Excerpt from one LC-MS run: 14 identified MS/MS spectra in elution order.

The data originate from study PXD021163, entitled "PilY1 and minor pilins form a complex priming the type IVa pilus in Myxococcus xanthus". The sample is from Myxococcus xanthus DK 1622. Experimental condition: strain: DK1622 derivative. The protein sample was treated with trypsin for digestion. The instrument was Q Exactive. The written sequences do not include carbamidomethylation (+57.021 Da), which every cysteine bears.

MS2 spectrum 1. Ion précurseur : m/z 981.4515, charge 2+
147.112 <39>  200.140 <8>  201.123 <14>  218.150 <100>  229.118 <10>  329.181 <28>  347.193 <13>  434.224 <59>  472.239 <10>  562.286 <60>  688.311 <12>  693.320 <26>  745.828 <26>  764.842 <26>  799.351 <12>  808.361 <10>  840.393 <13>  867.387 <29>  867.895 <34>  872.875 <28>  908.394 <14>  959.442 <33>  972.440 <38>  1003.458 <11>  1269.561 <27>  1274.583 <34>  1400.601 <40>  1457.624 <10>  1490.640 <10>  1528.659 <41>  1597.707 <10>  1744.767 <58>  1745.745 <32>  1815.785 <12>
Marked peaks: 147.112 y1, 218.150 y2, 347.193 y3, 434.224 y4, 562.286 y6, 693.320 y7, 840.393 y8, 1003.458 y9, 1274.583 y11, 1490.640 y13, 745.828 y13++, 867.387 y15++, 229.118 b2, 472.239 b4, 688.311 b6, 959.442 b8, 1269.561 b10, 1400.601 b11, 1457.624 b12, 1528.659 b13, 764.842 b13++, 808.361 b14++, 1744.767 b15, 872.875 b15++, 1815.785 b16, 908.394 b16++, 200.140 y2-H2O, 329.181 y3-H2O, 1597.707 b14-H2O, 799.351 b14-H2O++, 201.123 a2, 972.440 prec-H2O++, 867.895 y15++ iso1
ID: VEKDTDRDYFMGASEAK
Posterior probability: 99%
Chemical formula: C83H128N22O31S | Bond coverage: 12 of 16 | Taxon: Myxococcus xanthus

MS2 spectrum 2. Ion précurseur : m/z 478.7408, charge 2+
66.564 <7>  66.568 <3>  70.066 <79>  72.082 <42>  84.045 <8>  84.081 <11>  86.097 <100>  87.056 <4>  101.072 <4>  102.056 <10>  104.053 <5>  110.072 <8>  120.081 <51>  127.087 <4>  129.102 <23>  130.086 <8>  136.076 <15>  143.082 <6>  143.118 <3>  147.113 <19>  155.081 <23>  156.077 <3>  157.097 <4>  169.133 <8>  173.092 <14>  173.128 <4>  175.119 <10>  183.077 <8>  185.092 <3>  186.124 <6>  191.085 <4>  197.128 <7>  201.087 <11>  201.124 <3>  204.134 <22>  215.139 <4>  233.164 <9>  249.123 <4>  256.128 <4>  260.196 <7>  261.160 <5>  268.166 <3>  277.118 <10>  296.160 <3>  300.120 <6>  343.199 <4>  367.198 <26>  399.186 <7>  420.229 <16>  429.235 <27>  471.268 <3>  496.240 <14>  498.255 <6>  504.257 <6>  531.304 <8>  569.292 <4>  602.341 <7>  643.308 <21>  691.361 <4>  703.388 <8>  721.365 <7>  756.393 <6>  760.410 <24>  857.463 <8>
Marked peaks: 147.113 y1, 204.134 y2, 367.198 y3, 496.240 y4, 643.308 y5, 756.393 y6, 201.087 b2, 129.102 y1-H2O, 130.086 y1-NH3, 186.124 y2-H2O, 183.077 b2-H2O, 296.160 b3-H2O, 102.056 a1, 173.092 a2, 233.164 int LF-CO, 249.123 int FE-CO, 261.160 int LF, 277.118 int FE, 84.045 E-H2O immonium, 84.081 K-NH3 immonium, 86.097 L/I immonium, 120.081 F immonium, 136.076 Y immonium
ID: EALFEYGK
Posterior probability: 99%
Chemical formula: C45H65N9O14 | Bond coverage: 6 of 7 | Taxon: Myxococcus xanthus

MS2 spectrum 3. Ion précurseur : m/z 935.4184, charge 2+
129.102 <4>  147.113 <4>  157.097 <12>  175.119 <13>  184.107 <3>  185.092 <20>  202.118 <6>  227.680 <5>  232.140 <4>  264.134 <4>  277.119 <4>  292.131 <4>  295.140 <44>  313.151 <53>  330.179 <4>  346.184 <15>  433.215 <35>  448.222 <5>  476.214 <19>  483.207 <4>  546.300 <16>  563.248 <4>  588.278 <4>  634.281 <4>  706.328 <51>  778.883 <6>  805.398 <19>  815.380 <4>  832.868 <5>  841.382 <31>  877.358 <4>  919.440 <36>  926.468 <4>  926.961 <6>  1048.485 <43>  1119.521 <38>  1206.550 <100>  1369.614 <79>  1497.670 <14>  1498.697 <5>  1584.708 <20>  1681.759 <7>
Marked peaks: 175.119 y1, 232.140 y2, 346.184 y4, 433.215 y5, 546.300 y6, 706.328 y7, 805.398 y8, 919.440 y9, 1048.485 y10, 1119.521 y11, 1206.550 y12, 1369.614 y13, 1497.670 y14, 1584.708 y15, 1681.759 y16, 841.382 y16++, 832.868 y16-NH3++, 483.207 b5-H2O, 157.097 int PS-CO, 185.092 int PS, 264.134 int QY-CO, 292.131 int QY, 295.140 int PSQ-H2O, 313.151 int PSQ, 476.214 int PSQY, 563.248 int PSQYS, 634.281 int PSQYSA
ID: GMPSQYSAENVCLSGGGR
Posterior probability: 99%
Chemical formula: C75H120N24O28S2 | Bond coverage: 15 of 17 | Taxon: Myxococcus xanthus

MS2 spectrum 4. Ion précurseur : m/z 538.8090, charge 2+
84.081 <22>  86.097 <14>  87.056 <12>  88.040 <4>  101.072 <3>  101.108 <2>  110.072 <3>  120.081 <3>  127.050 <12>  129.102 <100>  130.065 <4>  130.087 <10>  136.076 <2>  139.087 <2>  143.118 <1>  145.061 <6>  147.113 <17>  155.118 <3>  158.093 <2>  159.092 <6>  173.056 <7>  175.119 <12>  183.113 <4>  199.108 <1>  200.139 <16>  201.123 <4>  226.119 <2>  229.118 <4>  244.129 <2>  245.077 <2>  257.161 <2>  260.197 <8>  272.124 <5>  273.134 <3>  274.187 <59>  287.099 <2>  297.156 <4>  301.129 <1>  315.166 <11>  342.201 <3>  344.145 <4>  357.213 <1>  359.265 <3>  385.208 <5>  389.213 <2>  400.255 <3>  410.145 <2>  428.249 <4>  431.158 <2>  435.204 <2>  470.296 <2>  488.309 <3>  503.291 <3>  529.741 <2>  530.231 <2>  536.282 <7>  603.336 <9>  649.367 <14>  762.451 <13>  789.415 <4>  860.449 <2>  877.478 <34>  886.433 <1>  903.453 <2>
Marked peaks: 175.119 y1, 274.187 y2, 389.213 y3, 536.282 y4, 649.367 y5, 762.451 y6, 877.478 y7, 503.291 y8++, 200.139 b2, 315.166 b3, 428.249 b4, 158.093 y1-NH3, 257.161 y2-NH3, 860.449 y7-NH3, 183.113 b2-NH3, 297.156 b3-H2O, 400.255 a4, 201.123 int DI-CO, 229.118 int DI, 244.129 int KD, 342.201 int DIL, 357.213 int KDI, 470.296 int KDIL, 84.081 K-NH3 immonium, 86.097 L/I immonium, 88.040 D immonium, 101.108 K immonium, 120.081 F immonium
ID: AKDILFDVR
Posterior probability: 99%
Chemical formula: C49H81N13O14 | Bond coverage: 8 of 8 | Taxon: Myxococcus xanthus
Likely interfering peptide: GDNWDEVIK (2+), giving 147.113 y1, 173.056 b2, 260.197 y2, 287.099 b3, 359.265 y3, 488.309 y4, 603.336 y5, 789.415 y6, 903.453 y7

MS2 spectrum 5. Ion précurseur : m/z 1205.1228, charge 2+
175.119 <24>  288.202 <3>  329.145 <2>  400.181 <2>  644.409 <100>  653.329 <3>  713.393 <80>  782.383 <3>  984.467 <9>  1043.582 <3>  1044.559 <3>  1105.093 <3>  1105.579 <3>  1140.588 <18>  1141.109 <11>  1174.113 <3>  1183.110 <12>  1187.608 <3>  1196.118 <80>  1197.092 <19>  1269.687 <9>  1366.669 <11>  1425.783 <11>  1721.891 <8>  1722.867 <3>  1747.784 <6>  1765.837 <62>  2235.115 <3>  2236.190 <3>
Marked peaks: 175.119 y1, 288.202 y2, 644.409 y6, 1043.582 y10, 1269.687 y12, 1425.783 y13, 713.393 y13++, 1105.093 y22++, 1140.588 y23++, 329.145 b4, 400.181 b5, 984.467 b11, 1366.669 b14, 1765.837 b18, 2235.115 b23, 1721.891 y16-NH3, 653.329 b8-H2O, 1196.118 prec-H2O++
ID: EAGAALGTPTDRPEVQGDGVLSIR
Posterior probability: 90%
Chemical formula: C101H169N31O37 | Bond coverage: 10 of 23 | Taxon: Myxococcus xanthus

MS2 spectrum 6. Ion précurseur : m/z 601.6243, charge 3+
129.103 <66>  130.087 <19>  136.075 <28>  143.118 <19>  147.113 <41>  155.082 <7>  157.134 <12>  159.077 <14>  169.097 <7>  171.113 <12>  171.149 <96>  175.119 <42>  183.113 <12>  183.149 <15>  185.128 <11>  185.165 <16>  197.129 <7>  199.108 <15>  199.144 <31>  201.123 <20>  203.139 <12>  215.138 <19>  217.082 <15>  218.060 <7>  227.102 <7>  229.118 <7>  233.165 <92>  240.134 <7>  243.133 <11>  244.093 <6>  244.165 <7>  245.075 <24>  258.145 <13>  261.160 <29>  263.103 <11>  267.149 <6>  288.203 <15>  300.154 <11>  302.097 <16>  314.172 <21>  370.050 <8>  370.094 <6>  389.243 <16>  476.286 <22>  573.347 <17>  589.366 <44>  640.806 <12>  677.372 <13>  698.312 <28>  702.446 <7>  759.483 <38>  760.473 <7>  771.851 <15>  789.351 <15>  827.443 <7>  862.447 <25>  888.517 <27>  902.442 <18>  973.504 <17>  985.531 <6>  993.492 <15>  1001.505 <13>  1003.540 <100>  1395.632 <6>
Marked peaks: 147.113 y1, 389.243 y3, 862.447 y7, 993.492 y8, 640.806 y11++, 1395.632 y12, 771.851 y13++, 261.160 b2, 129.103 y1-H2O, 130.087 y1-NH3, 258.145 y2-H2O, 233.165 a2
ID: LFFDGTEMTEKDLEK
Posterior probability: 99%
Chemical formula: C80H123N17O28S | Bond coverage: 7 of 14 | Taxon: Myxococcus xanthus

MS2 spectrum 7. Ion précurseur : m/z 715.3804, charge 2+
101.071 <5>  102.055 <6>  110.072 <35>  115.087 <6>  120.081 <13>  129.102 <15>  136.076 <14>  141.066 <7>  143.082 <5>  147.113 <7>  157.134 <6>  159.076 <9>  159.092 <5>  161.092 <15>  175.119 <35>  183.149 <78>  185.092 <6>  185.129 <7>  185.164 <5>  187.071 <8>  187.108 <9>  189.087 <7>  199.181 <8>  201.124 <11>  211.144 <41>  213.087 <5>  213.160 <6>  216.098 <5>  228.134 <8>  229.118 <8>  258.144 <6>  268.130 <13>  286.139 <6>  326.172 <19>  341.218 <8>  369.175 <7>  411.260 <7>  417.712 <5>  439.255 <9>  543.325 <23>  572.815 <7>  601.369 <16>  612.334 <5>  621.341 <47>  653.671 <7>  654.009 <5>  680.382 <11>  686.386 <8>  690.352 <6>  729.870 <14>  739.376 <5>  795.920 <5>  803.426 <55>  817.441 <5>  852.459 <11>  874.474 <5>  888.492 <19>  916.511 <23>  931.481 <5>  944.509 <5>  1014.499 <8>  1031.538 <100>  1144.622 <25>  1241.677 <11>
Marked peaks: 175.119 y1, 601.369 y5, 803.426 y7, 916.511 y8, 1031.538 y9, 1144.622 y10, 572.815 y10++, 1241.677 y11, 621.341 y11++, 189.087 b2, 286.139 b3, 612.334 y11-H2O++, 268.130 b3-H2O, 161.092 a2, 258.144 a3, 183.149 int PL-CO, 185.092 int SP, 201.124 int LS, 211.144 int PL, 229.118 int LD, 326.172 int PLD, 439.255 int PLDL, 102.055 E immonium
ID: TSPLDLSDVEVVR
Posterior probability: 99%
Chemical formula: C61H104N16O23 | Bond coverage: 7 of 12 | Taxon: Myxococcus xanthus

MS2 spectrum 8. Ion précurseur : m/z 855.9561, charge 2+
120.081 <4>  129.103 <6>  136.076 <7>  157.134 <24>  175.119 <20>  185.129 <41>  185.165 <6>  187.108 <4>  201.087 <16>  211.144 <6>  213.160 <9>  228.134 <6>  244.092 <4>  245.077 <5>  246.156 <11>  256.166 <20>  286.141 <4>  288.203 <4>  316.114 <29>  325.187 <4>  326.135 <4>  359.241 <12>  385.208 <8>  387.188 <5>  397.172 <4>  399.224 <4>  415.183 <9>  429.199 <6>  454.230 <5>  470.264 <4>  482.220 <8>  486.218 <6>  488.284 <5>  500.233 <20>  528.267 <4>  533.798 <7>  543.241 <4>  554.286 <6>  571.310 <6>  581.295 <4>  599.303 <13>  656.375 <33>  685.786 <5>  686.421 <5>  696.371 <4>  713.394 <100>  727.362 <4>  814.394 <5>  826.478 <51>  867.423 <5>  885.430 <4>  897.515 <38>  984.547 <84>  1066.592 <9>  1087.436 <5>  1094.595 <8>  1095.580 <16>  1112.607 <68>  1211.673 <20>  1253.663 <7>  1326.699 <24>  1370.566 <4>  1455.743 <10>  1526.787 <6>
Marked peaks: 175.119 y1, 246.156 y2, 359.241 y3, 488.284 y4, 656.375 y6, 713.394 y7, 826.478 y8, 897.515 y9, 984.547 y10, 1112.607 y11, 1211.673 y12, 1326.699 y13, 1455.743 y14, 1526.787 y15, 185.129 b2, 256.166 b3, 385.208 b4, 500.233 b5, 599.303 b6, 727.362 b7, 814.394 b8, 885.430 b9, 696.371 y7-NH3, 1094.595 y11-H2O, 1095.580 y11-NH3, 482.220 b5-H2O, 581.295 b6-H2O, 867.423 b9-H2O, 157.134 a2, 571.310 a6, 201.087 int AE, 228.134 int VQ, 245.077 int ED, 316.114 int AED, 415.183 int AEDV, 429.199 int LAED
ID: ALAEDVQSALGPAELAR
Posterior probability: 99%
Chemical formula: C73H123N21O26 | Bond coverage: 14 of 16 | Taxon: Myxococcus xanthus

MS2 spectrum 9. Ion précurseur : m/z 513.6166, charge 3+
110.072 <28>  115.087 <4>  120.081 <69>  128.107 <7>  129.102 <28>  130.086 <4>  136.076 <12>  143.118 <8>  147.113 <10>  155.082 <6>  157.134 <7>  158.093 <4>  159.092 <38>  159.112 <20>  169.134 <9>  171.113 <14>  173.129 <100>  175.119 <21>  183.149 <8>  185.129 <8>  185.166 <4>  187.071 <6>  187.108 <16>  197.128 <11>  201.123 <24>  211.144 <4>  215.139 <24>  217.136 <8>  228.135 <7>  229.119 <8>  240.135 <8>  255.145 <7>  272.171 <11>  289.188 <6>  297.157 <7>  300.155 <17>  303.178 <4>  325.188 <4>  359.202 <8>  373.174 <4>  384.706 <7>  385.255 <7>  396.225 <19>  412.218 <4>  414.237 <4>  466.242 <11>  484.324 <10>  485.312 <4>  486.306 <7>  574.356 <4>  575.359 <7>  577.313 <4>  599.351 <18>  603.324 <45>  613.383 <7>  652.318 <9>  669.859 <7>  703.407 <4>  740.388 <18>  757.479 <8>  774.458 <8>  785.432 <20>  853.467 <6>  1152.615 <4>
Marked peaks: 175.119 y1, 359.202 y3, 603.324 y5, 740.388 y6, 853.467 y7, 1152.615 y10, 669.859 y12++, 201.123 b2, 158.093 y1-NH3, 173.129 a2, 159.112 int VS-CO, 187.071 int GE, 187.108 int VS, 300.155 int GEL, 373.174 int SVGE, 110.072 H immonium, 120.081 F immonium
ID: TVSVGELLHPFPSR
Posterior probability: 95%
Chemical formula: C70H111N19O20 | Bond coverage: 7 of 13 | Taxon: Myxococcus xanthus

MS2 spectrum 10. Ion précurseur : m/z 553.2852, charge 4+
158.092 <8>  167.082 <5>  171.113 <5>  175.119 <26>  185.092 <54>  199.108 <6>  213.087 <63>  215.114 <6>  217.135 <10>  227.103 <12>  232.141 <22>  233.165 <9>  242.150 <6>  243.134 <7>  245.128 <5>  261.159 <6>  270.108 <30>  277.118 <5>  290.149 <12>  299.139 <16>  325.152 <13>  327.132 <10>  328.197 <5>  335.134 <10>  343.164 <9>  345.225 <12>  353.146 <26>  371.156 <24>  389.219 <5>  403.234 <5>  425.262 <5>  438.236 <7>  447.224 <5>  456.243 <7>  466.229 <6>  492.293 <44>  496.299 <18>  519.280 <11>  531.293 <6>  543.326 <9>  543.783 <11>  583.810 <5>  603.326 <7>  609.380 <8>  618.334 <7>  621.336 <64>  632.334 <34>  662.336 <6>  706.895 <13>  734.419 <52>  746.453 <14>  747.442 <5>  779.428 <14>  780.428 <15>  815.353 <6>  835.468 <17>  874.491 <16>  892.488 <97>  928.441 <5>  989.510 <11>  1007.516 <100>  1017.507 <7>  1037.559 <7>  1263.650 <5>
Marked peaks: 175.119 y1, 425.262 y3, 496.299 y4, 609.380 y5, 746.453 y6, 874.491 y7, 1037.559 y8, 519.280 y8++, 583.810 y9++, 1263.650 y10, 632.334 y10++, 290.149 b3, 403.234 b4, 531.293 b5, 662.336 b6, 158.092 y1-NH3
ID: AAFLQMVADPEYQHIAHLR
Posterior probability: 99%
Chemical formula: C100H152N28O27S | Bond coverage: 13 of 18 | Taxon: Myxococcus xanthus

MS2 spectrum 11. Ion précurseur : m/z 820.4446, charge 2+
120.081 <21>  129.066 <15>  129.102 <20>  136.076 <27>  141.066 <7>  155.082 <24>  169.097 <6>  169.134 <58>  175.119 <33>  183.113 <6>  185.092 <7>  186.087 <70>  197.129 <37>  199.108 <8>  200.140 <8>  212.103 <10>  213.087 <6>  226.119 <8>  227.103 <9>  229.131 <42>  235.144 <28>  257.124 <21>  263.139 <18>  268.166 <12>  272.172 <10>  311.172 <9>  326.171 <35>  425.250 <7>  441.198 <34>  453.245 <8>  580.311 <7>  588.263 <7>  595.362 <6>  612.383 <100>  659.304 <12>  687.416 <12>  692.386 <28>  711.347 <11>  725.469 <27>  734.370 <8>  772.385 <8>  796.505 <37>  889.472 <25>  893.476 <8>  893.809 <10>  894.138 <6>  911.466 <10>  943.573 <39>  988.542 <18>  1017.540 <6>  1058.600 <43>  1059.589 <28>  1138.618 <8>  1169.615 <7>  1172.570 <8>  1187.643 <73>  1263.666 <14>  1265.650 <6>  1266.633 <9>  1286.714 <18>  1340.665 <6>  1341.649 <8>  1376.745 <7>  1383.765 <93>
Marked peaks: 175.119 y1, 612.383 y5, 725.469 y6, 796.505 y7, 943.573 y8, 1058.600 y9, 1187.643 y10, 1286.714 y11, 1383.765 y12, 692.386 y12++, 129.066 b2, 186.087 b3, 257.124 b4, 453.245 b6, 595.362 y5-NH3, 229.131 a4, 425.250 a6, 169.097 int AP, 169.134 int PV-CO, 197.129 int PV, 226.119 int PQ, 268.166 int APV, 326.171 int PVE, 441.198 int PVED, 588.263 int PVEDF, 659.304 int PVEDFA, 120.081 F immonium
ID: GAGAPVEDFALPQLVR
Posterior probability: 99%
Chemical formula: C74H118N20O22 | Bond coverage: 11 of 15 | Taxon: Myxococcus xanthus

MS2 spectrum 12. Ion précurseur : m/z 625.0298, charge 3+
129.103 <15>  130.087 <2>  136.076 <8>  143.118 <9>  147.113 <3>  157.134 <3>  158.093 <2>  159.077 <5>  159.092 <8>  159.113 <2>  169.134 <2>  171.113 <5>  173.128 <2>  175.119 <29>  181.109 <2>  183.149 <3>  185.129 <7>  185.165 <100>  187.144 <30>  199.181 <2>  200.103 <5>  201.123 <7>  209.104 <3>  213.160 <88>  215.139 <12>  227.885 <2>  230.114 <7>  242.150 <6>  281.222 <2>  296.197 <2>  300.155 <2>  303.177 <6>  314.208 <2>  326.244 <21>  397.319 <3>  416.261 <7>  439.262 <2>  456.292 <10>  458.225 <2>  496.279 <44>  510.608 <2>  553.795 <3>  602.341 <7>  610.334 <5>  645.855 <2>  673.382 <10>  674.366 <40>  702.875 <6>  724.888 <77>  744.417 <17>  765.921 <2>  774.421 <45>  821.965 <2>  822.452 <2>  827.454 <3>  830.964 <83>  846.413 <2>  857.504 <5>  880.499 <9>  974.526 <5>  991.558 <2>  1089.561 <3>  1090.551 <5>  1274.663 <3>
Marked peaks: 175.119 y1, 456.292 y4, 991.558 y8, 496.279 y8++, 553.795 y9++, 610.334 y10++, 645.855 y11++, 674.366 y12++, 724.888 y13++, 774.421 y14++, 830.964 y15++, 880.499 y16++, 213.160 b2, 326.244 b3, 158.093 y1-NH3, 827.454 y7-NH3, 974.526 y8-NH3, 1089.561 y9-NH3, 821.965 y15-H2O++, 822.452 y15-NH3++, 185.165 a2, 157.134 int AL-CO, 159.077 int TG, 173.128 int VT-CO, 185.129 int AL, 201.123 int VT, 230.114 int TGA, 242.150 int GAL, 296.197 int LVT-H2O, 300.155 int ALD, 314.208 int LVT
ID: IVLVTGALDFTMRPLAR
Posterior probability: 99%
Chemical formula: C85H145N23O22S | Bond coverage: 11 of 16 | Taxon: Myxococcus xanthus

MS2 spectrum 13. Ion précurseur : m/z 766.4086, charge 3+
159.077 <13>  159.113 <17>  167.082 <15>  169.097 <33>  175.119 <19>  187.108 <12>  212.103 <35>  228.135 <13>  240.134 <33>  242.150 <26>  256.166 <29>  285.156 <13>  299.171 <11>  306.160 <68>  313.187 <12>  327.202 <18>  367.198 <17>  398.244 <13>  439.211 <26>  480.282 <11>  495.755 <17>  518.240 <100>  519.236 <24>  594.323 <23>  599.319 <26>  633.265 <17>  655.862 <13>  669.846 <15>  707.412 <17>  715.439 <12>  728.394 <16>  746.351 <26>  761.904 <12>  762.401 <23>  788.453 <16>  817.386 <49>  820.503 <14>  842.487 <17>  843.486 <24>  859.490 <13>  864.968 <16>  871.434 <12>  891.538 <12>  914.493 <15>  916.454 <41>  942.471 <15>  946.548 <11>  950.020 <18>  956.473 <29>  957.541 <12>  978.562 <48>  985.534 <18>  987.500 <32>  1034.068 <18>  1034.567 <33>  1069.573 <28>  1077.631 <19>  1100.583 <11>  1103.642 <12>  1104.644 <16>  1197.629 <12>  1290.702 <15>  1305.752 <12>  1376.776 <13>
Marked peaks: 175.119 y1, 306.160 y2, 518.240 y4, 633.265 y5, 746.351 y6, 817.386 y7, 916.454 y8, 987.500 y9, 1100.583 y10, 256.166 b3, 327.202 b4, 398.244 b5, 728.394 b8, 1069.573 b11, 1197.629 b12, 599.319 b12++, 655.862 b13++, 242.150 int AVA, 313.187 int QLA
ID: AAIAASKDPMIQLAVALDPDMR
Posterior probability: 99%
Chemical formula: C99H169N27O31S2 | Bond coverage: 14 of 21 | Taxon: Myxococcus xanthus

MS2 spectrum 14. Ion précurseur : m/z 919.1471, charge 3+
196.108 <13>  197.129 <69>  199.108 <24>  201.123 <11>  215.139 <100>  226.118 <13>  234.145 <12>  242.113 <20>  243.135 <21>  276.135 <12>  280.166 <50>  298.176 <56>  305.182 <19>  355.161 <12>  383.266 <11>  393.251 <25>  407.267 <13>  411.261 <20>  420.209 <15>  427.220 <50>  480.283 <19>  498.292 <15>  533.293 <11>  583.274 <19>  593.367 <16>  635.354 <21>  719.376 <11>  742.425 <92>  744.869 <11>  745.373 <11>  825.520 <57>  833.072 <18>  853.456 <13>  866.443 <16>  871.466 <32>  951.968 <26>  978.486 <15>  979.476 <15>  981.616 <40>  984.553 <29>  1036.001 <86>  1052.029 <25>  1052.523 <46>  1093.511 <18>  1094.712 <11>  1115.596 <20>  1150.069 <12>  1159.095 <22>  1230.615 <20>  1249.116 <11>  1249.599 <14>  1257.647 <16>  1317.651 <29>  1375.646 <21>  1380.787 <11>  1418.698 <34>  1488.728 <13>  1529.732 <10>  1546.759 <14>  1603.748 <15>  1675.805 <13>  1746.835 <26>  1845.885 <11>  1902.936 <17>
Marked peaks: 407.267 y3, 742.425 y6, 871.466 y7, 984.553 y8, 1115.596 y9, 1230.615 y10, 1317.651 y11, 1418.698 y12, 1546.759 y13, 1675.805 y14, 1746.835 y15, 1845.885 y16, 1902.936 y17, 951.968 y17++, 1052.029 y19++, 1159.095 y21++, 243.135 b2, 853.456 y7-H2O, 1529.732 y13-NH3, 215.139 a2, 280.166 int PVT-H2O, 298.176 int PVT, 411.261 int IPVT, 498.292 int PVTIS
ID: EIPVTISIGVAEQTSDMLEPTHFIK
Posterior probability: 99%
Chemical formula: C123H199N29O40S | Bond coverage: 16 of 24 | Taxon: Myxococcus xanthus
Likely interfering peptide: GTTPTLDPQEIDIGEHWFWLDASK (3+), giving 234.145 y2, 305.182 y3, 420.209 y4, 533.293 y5, 719.376 y6, 866.443 y7, 1052.523 y8, 1375.646 y11, 1488.728 y12, 1603.748 y13